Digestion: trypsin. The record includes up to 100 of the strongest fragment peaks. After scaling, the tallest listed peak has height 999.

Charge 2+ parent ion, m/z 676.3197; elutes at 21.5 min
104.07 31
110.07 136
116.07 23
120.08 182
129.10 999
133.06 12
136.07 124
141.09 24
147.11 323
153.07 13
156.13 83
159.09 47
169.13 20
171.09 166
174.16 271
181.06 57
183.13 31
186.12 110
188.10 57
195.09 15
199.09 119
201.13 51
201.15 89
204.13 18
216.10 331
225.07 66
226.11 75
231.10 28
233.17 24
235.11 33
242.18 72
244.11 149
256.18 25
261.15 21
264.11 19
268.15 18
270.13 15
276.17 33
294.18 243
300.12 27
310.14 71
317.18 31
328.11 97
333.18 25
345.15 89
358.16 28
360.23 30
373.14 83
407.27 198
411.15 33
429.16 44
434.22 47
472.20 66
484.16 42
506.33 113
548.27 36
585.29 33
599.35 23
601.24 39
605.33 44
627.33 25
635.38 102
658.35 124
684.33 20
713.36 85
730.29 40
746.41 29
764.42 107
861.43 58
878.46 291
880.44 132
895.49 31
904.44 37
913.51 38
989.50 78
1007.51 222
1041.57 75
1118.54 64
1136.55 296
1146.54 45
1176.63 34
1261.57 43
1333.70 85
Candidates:
1. TNEENEEVLFK: 99%
Modified residues: none; Chemical formula: C58H90N14O23; Precursor mass error: -4.0 ppm; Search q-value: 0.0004
Peak assignments: 120.08: F immonium, 147.11: y1, 216.10: b2, 276.17: y2-H2O, 294.18: y2, 328.11: b3-NH3, 358.16: internal-EEV, 360.23: internal-VLF, 373.14: internal-NEE, 407.27: y3, 472.20: internal-NEEV, 506.33: y4, 635.38: y5, 746.41: y6-H2O, 764.42: y6, 861.43: y7-NH3, 878.46: y7, 989.50: y8-H2O, 1007.51: y8, 1118.54: y9-H2O, 1136.55: y9